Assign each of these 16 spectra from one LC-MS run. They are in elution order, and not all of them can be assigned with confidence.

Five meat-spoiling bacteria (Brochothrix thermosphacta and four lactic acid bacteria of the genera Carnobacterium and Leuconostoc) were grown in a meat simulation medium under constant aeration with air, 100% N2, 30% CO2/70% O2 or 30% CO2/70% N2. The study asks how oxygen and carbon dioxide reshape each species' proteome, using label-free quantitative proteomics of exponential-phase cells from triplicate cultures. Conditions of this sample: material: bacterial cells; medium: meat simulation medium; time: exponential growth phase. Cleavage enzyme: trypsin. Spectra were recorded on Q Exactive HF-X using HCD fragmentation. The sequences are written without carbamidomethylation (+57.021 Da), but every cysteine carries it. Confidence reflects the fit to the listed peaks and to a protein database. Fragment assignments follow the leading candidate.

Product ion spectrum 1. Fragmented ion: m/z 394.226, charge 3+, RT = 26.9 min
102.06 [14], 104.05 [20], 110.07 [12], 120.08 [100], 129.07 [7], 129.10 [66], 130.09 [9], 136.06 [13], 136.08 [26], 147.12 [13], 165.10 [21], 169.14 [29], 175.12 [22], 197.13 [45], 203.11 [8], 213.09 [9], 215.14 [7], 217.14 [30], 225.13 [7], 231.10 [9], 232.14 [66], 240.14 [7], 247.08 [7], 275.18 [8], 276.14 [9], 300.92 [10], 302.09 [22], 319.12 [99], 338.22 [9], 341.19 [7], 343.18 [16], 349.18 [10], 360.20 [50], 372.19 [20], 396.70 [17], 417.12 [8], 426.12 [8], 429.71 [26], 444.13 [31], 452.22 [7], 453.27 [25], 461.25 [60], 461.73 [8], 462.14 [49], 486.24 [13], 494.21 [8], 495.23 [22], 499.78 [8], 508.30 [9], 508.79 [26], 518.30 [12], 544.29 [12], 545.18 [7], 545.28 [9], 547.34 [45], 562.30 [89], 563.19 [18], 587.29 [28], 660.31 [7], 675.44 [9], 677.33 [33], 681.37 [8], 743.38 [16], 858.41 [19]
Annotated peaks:
y1	175.12
y4	547.34
y5	675.44
y5++	338.22
y7++	453.27
b2	276.14
y8-H2O++	508.30
y8-NH3++	508.79
immonium E	102.06
immonium F	120.08
Top hit: FQTEKPFKR [0.45]

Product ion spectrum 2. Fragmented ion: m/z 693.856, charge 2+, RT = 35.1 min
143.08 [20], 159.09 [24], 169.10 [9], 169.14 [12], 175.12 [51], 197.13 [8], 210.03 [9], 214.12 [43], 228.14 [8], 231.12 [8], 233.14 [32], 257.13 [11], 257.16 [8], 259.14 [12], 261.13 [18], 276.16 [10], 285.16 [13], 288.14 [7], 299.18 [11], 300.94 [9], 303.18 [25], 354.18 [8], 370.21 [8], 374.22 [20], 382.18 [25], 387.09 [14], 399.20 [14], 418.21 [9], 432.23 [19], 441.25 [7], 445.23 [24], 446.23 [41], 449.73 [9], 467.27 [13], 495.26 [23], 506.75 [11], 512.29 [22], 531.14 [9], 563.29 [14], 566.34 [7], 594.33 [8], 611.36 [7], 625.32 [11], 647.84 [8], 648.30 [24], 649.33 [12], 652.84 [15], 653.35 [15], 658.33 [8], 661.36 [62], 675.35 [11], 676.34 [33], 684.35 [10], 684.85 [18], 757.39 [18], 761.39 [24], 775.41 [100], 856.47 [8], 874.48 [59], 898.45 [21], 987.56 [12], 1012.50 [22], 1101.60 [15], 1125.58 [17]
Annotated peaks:
y1	175.12
y2	303.18
y3	432.23
y5	648.30
y6	761.39
y7	898.45
y7++	449.73
y8	1012.50
y8++	506.75
y9	1125.58
y9++	563.29
b2	261.13
b3	374.22
b5	625.32
b2-CH4SO	197.13
a2	233.14
precursor-CH4SO++	661.36
precursor-H2O++	684.35
precursor-NH3++	684.85
Top hit: M[Oxidation]ILNHLTDEQR with an M+1 precursor [0.99]
Calculated mass: 1384.6769 Da
Backbone bonds with an ion: 8 of 10

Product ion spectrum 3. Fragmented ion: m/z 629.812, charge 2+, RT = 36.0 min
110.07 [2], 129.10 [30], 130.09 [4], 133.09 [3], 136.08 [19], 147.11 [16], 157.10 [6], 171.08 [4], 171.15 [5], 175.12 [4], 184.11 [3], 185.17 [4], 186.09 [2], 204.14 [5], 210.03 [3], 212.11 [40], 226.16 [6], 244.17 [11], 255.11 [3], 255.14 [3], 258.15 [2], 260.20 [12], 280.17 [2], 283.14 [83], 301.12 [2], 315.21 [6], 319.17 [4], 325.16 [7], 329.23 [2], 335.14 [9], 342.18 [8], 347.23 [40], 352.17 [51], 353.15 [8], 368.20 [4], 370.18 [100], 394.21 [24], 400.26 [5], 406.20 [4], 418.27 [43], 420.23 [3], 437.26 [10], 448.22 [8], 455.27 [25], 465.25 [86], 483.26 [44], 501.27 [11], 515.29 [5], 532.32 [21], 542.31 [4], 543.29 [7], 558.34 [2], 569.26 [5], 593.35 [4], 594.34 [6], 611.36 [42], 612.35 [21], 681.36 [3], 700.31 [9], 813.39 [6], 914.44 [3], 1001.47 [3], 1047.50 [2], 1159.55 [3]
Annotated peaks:
y1	147.11
y2	204.14
y3	319.17
y4	406.20
y5	569.26
y6	700.31
y7	813.39
y8	914.44
y9	1001.47
y11	1159.55
b2	157.10
b3	258.15
y1-NH3	130.09
a2	129.10
immonium Y	136.08
Top hit: VGTSTIMYSN[Deamidated]GK [0.90]
Calculated mass: 1257.5911 Da
Backbone bonds with an ion: 11 of 11

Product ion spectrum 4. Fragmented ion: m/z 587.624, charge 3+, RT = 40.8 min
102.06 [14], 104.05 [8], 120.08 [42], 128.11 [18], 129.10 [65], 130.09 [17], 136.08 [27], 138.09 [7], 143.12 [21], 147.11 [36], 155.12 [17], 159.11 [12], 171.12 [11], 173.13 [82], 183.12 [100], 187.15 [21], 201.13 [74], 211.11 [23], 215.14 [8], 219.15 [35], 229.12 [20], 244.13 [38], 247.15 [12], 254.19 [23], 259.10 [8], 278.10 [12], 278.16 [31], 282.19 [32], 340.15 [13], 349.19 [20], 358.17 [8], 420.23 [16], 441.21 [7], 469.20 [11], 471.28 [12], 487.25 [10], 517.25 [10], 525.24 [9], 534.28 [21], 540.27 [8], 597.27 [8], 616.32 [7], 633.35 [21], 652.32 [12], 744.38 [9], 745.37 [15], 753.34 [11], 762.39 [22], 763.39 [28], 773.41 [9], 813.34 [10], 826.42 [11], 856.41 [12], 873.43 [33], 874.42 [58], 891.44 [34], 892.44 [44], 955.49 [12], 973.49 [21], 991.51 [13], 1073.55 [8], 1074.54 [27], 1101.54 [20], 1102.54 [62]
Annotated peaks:
y1	147.11
y2	278.16
y3	441.21
y7	813.34
b2	247.15
y1-H2O	129.10
y1-NH3	130.09
a2	219.15
immonium E	102.06
immonium M	104.05
immonium F	120.08
immonium Y	136.08
Top hit: FVLKDESQADDAYMK with an M+1 precursor [0.60]

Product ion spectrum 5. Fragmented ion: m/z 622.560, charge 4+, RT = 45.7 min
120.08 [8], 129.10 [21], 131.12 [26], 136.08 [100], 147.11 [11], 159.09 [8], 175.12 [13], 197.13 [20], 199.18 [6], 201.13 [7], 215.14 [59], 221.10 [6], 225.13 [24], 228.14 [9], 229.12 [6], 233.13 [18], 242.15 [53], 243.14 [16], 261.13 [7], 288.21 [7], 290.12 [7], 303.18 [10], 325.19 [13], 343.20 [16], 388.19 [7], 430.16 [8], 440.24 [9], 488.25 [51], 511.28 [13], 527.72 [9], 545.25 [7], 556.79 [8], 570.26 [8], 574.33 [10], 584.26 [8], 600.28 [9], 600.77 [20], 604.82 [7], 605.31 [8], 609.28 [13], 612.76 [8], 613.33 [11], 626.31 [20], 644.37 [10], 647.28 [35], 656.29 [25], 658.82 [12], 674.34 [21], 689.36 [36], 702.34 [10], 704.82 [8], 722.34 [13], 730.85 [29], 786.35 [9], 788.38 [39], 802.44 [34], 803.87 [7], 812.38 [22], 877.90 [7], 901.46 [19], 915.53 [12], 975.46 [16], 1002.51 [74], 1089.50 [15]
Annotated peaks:
y1	147.11
y5	574.33
y6	689.36
y7	802.44
y8	915.53
b9++	527.72
b10++	584.26
b12++	656.29
b13++	704.82
b14++	786.35
y1-H2O	129.10
b12-H2O++	647.28
internal-DNEA	430.16
immonium Y	136.08
Top hit: ADGVHHYCNIGSPYLIDNEALK with an M+1 precursor [0.90]
Calculated mass: 2485.1696 Da
Backbone bonds with an ion: 9 of 21

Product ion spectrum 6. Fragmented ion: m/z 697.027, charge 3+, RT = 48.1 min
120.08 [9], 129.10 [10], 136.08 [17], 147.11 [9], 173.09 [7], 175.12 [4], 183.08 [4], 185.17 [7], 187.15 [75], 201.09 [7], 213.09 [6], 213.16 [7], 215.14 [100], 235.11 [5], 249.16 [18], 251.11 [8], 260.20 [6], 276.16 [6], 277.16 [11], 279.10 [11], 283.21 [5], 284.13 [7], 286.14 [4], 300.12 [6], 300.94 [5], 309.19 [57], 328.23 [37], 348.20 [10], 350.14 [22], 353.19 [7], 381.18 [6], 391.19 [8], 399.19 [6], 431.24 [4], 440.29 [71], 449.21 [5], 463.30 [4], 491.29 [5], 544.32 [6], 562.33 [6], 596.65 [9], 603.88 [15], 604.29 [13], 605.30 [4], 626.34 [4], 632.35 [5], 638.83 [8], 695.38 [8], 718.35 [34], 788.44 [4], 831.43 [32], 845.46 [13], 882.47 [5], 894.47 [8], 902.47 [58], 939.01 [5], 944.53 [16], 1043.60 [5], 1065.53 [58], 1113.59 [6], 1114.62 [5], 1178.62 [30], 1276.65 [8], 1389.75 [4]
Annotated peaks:
y1	147.11
y2	260.20
y10	1113.59
y11	1276.65
y11++	638.83
y12	1389.75
y12++	695.38
y16++	894.47
y16+++	596.65
b2	201.09
b4	399.19
y1-H2O	129.10
b2-H2O	183.08
b3-H2O	284.13
b4-H2O	381.18
a2	173.09
immonium Y	136.08
Top hit: EATPDSVIYAD[Dehydrated]GEELKEIK [0.15]; or EATPDSVIYADGE[Dehydrated]ELKEIK [0.05]; or EATPDSVIYADGEE[Dehydrated]LKEIK [0.05]; or EATPDSVIYADGEELKE[Dehydrated]IK [0.05]
Positional isomers that this scan does not fully resolve.

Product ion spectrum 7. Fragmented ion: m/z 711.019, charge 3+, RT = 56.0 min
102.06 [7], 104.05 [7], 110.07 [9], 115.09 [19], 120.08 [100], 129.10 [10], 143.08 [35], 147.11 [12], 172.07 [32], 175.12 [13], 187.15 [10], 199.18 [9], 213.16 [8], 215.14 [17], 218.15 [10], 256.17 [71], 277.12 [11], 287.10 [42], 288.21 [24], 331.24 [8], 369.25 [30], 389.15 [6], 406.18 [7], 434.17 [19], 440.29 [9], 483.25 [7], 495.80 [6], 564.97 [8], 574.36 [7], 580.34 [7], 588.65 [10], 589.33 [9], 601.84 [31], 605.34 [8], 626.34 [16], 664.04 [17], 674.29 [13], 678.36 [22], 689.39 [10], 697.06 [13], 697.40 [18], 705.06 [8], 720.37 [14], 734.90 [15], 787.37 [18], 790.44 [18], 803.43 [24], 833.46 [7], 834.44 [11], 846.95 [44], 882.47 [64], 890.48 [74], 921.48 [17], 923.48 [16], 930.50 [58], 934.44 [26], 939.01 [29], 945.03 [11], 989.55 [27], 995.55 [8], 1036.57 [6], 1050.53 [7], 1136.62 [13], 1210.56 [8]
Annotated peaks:
y1	147.11
y2	218.15
y3	331.24
y6	574.36
y7	689.39
y8	790.44
y9	921.48
y10	1050.53
b6	674.29
b7	787.37
b8	934.44
b10	1210.56
y1-H2O	129.10
y13-H2O++	720.37
immonium E	102.06
immonium M	104.05
immonium F	120.08
Top hit: TREGN[Deamidated]DLFFEMTDSGVIAK [0.90]
Calculated mass: 2129.9939 Da
Backbone bonds with an ion: 11 of 18

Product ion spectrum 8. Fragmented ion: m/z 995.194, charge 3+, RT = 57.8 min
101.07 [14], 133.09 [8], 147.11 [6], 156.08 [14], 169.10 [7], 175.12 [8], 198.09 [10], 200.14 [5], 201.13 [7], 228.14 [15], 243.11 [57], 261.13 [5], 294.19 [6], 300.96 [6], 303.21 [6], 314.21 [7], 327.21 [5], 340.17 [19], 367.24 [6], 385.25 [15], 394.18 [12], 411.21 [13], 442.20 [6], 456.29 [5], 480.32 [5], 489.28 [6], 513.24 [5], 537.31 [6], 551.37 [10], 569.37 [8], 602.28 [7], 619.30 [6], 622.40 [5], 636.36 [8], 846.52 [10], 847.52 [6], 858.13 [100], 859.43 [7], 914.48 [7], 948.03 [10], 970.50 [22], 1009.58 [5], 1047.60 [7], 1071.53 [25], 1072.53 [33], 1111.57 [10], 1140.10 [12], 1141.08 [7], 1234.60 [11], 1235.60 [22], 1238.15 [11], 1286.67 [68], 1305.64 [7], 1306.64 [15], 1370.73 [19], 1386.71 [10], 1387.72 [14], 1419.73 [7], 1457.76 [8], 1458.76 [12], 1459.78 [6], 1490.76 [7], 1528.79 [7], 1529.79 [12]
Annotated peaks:
y1	147.11
y14	1387.72
y19++	970.50
y26++	1306.64
b2	201.13
b3	314.21
b15	1458.76
y22-H2O++	1111.57
Top hit: TVIGFGAPNEGTSKVHGAPLGMDGIEATKK with an M+1 precursor [0.40]; or TVIGFGAPN[Deamidated]EGTSKVHGAPLGMDGIEATKK [0.10]
The extra dalton could be deamidation or an isotope peak.

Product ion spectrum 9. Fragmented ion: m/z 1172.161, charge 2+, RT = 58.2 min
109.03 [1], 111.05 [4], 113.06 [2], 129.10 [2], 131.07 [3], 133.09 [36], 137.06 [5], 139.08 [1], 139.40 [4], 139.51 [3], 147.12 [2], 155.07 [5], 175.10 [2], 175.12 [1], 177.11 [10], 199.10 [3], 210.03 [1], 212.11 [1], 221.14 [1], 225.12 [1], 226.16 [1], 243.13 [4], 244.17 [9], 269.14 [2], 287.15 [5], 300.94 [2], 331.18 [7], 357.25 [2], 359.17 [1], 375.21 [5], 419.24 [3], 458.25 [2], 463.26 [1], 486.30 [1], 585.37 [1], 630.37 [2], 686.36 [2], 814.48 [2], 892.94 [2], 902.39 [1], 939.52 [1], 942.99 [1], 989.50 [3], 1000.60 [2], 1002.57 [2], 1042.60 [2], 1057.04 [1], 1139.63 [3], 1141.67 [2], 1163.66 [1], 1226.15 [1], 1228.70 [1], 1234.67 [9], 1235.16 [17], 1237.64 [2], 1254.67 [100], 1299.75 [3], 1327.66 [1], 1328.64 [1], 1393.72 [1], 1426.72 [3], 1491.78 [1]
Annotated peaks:
y1	175.12
y3	375.21
y14	1491.78
y21-H2O++	1057.04
Top hit: VLN[Deamidated]GLGIAIVSTSEGVITDKEAR [0.20]; or NTLLYRIQRFYEQTGLSLK [0.15]
Another sequence also explains some of the peaks.

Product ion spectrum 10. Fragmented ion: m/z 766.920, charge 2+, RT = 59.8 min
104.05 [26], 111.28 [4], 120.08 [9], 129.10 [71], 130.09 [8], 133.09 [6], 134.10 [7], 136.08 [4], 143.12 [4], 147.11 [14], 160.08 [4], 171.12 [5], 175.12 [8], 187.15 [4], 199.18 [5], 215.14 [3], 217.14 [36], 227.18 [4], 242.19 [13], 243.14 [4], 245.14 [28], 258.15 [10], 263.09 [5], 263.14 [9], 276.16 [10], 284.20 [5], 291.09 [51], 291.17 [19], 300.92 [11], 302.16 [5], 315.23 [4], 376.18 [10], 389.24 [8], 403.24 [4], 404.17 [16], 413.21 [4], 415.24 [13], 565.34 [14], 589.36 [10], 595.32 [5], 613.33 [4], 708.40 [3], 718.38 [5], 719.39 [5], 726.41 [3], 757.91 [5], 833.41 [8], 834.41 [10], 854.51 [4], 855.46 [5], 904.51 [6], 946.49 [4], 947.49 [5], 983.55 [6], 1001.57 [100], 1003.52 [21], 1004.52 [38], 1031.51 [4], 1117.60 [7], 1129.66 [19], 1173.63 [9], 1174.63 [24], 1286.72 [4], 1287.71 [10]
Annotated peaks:
y1	147.11
y2	276.16
y3	389.24
y5	589.36
y8	904.51
y9	1001.57
y10	1129.66
y10++	565.34
b2	291.09
b3	404.17
b9	1031.51
y1-H2O	129.10
y1-NH3	130.09
y2-H2O	258.15
y9-H2O	983.55
a2	263.09
a3	376.18
precursor-H2O++	757.91
internal-LL-CO	199.18
internal-LE-CO	215.14
internal-MI-CO	217.14
internal-LL	227.18
internal-IK	242.19
internal-LE	243.14
internal-MI	245.14
internal-PSID	413.21
internal-PSIDSL	613.33
immonium M	104.05
Top hit: [Formyl]-MMIKPSIDSLLEK [0.85]
Calculated mass: 1531.7990 Da
Backbone bonds with an ion: 9 of 12

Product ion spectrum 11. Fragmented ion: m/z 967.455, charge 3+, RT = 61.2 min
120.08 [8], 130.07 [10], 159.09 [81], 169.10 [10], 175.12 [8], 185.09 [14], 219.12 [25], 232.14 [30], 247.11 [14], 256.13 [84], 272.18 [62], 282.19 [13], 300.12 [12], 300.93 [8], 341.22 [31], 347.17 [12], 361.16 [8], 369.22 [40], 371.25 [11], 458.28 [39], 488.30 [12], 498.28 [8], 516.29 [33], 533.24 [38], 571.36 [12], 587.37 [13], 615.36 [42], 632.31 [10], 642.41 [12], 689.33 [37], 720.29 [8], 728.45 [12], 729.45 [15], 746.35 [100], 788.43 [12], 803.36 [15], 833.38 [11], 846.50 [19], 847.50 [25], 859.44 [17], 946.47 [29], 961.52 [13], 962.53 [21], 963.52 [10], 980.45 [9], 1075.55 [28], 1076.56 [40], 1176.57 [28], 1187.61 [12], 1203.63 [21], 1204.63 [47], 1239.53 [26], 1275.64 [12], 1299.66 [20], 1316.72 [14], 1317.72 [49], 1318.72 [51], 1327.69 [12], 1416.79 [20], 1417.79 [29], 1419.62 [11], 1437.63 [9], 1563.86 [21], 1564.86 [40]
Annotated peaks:
y1	175.12
y2	232.14
y3	347.17
y5	533.24
y6	632.31
y7	689.33
y8	746.35
y9	859.44
y10	946.47
y12	1176.57
y13	1275.64
b6	720.29
b7	833.38
b8	980.45
b11	1239.53
b13	1437.63
b13-H2O	1419.62
immonium F	120.08
immonium W	159.09
Top hit: TPDYNELFSGDPTWVTESIGGVGEDGR with an M+2 precursor [0.99]
Calculated mass: 2897.2992 Da
Backbone bonds with an ion: 16 of 26

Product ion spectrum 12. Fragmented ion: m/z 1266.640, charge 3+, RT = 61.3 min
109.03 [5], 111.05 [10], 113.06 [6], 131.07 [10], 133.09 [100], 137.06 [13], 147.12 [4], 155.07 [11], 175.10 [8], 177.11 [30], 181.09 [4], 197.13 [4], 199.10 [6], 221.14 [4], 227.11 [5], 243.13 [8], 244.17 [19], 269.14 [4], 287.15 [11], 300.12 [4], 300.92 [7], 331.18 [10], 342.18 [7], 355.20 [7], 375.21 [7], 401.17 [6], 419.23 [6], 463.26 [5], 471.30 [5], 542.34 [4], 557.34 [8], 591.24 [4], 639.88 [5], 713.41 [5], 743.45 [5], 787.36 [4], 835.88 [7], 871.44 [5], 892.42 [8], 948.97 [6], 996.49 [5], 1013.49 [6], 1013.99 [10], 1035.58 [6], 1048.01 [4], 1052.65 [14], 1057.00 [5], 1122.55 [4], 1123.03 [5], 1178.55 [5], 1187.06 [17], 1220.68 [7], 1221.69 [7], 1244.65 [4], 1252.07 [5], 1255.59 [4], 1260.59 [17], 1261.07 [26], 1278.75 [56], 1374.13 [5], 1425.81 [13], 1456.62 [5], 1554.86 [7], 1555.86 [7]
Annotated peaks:
y1	147.12
y2	244.17
y5	557.34
y7	743.45
y10	1052.65
y12	1278.75
y12++	639.88
y13	1425.81
y13++	713.41
y14	1554.86
b6	591.24
b15++	835.88
b16++	892.42
b17++	948.97
b18++	1013.49
b19++	1057.00
b21++	1187.06
b22++	1260.59
y3-H2O	355.20
b3-H2O	300.12
b4-H2O	401.17
b8-H2O	787.36
b13-H2O	1456.62
b19-H2O++	1048.01
b21-NH3++	1178.55
b22-NH3++	1252.07
b18++ 13C	1013.99
y14 13C	1555.86
Top hit: N[Deamidated]TTTGDTLCDEKHPVILESMEFPEPVISVAIEPK [0.85]
Calculated mass: 3796.8427 Da
Backbone bonds with an ion: 14 of 33

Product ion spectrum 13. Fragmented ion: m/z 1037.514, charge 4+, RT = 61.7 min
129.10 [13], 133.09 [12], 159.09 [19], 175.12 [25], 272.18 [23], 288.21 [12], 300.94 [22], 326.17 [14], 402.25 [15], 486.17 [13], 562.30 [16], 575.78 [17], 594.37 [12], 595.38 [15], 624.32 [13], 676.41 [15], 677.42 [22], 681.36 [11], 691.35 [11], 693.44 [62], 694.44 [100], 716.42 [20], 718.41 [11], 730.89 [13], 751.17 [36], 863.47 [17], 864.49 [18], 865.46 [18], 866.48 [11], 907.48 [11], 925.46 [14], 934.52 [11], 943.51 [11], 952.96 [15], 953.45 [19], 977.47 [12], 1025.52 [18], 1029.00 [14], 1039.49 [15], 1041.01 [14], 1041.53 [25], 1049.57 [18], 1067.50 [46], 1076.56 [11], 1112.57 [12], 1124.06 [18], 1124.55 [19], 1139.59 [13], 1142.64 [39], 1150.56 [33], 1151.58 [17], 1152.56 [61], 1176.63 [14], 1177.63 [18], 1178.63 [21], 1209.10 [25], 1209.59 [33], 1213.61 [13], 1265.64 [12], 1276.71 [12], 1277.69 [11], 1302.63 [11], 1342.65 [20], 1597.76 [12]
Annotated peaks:
y1	175.12
y5	562.30
y6	691.35
y8	925.46
y11	1150.56
y11++	575.78
y15	1597.76
y18++	952.96
y21++	1067.50
y22++	1124.06
y24++	1209.10
y25++	1265.64
b8	977.47
b11	1302.63
b32+++	1152.56
b20-H2O++	1112.57
b22-H2O++	1209.59
internal-PLD	326.17
immonium W	159.09
y18++ 13C	953.45
Top hit: YDKVLDENPLDWQLLGIGGN[Deamidated]GHIGFNEPGASFEGTTQR with an M+1 precursor [0.55]

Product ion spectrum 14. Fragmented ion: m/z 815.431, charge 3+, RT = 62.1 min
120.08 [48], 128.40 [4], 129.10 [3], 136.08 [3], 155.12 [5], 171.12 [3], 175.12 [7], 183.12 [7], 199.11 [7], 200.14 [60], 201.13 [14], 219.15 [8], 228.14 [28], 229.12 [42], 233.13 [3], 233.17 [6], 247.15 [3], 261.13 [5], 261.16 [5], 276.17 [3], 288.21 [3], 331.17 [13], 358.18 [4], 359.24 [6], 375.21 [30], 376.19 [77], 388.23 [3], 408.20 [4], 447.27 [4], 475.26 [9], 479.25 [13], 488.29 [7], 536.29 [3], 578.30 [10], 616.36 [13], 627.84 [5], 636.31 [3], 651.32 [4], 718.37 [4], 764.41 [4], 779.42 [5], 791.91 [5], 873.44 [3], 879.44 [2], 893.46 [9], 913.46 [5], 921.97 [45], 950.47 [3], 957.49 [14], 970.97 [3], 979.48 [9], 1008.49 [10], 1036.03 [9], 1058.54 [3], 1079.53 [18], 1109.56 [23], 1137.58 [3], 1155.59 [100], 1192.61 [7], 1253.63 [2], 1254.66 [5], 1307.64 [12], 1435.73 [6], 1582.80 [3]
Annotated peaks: -
Top hit: not identified

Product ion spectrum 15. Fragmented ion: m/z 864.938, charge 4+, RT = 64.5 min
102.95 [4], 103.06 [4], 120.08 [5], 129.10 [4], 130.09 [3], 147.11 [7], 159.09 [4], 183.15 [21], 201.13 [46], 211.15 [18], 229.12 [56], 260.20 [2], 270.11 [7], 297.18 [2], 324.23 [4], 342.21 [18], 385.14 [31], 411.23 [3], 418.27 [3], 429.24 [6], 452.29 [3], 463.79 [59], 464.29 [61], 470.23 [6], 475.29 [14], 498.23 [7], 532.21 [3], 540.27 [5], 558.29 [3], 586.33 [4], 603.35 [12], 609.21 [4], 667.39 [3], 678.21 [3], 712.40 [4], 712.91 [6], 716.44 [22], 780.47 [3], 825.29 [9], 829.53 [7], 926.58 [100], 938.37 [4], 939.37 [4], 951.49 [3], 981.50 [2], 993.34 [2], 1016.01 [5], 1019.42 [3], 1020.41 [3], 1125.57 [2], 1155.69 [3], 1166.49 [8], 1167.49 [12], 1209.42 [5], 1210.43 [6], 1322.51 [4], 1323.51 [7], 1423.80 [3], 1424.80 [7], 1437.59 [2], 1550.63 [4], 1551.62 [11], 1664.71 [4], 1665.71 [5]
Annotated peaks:
y1	147.11
y16++	951.49
y17++	1016.01
b9	981.50
y1-NH3	130.09
y9-NH3++	558.29
immonium W	159.09
Top hit: MGEVLHNLSWGSIEEAVQNVEKEELEEEVK with an M+2 precursor [0.35]

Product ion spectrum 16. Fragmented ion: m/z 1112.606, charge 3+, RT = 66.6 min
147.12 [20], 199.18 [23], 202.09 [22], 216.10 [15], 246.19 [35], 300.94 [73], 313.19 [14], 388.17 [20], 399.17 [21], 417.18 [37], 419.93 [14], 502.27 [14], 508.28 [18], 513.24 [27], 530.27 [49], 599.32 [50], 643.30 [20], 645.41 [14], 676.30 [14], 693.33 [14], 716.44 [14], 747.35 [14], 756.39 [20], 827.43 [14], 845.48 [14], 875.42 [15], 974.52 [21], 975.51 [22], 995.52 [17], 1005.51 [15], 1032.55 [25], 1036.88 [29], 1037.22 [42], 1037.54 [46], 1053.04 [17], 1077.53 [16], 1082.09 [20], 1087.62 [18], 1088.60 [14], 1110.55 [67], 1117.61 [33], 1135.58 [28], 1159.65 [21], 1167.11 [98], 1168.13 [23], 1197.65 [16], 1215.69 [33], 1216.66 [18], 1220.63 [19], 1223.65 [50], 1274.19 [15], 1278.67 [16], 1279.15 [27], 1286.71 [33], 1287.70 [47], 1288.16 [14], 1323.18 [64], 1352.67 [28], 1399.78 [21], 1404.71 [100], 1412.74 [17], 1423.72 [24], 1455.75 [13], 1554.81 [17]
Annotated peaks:
y17++	975.51
y18++	1032.55
y19++	1082.09
y20++	1117.61
y22++	1216.66
y23++	1274.19
y26++	1455.75
y28++	1554.81
y28+++	1036.88
a2	199.18
Top hit: LIPTSFEDVVAVNALYRPGPMEQISTFIAR with an M+1 precursor [0.90]
Calculated mass: 3333.7431 Da
Backbone bonds with an ion: 8 of 29